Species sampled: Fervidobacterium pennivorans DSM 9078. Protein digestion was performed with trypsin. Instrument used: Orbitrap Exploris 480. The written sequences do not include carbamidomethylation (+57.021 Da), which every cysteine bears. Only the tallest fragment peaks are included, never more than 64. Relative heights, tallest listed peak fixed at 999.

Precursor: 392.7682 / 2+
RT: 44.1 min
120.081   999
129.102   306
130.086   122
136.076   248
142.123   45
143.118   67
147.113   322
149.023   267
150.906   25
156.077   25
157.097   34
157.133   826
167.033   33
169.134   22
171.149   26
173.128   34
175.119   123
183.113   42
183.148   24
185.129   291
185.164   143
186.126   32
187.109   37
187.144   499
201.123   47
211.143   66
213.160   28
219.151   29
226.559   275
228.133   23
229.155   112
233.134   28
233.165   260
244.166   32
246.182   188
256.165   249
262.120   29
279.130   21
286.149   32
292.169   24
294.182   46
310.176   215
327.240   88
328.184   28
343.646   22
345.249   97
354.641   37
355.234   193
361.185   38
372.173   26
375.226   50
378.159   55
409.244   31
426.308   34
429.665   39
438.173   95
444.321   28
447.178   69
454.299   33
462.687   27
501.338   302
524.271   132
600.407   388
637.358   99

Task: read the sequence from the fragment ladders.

With m/z 392.7682 and charge 2+, the precursor has a neutral mass of 783.522 Da.

y ladder (C-terminus first), start = water + proton (19.018):
y1 147.113: +128.095 = K
y2 246.182: +99.069 = V
y3 345.249: +99.067 = V
y4 444.321: +99.072 = V
y5 501.338: +57.017 = G
y6 600.407: +99.069 = V
MH+ - last y ion: 184.12 = a gap that could be A + L/I

Sequence with mass gaps: [gap 184.12]VGVVVK.

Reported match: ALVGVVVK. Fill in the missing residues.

184.12 Da is AL, whose residues add up to 184.121.
Total: 783.522 Da calculated, 783.522 Da from the precursor.

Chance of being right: 99%
Identified fragments:
147.113,y1
246.182,y2
345.249,y3
444.321,y4
501.338,y5
600.407,y6
185.129,b2
129.102,y1-H2O
130.086,y1-NH3
229.155,y2-NH3
327.240,y3-H2O
426.308,y4-H2O
157.133,a2
256.165,int(VGV)
355.234,int(VGVV)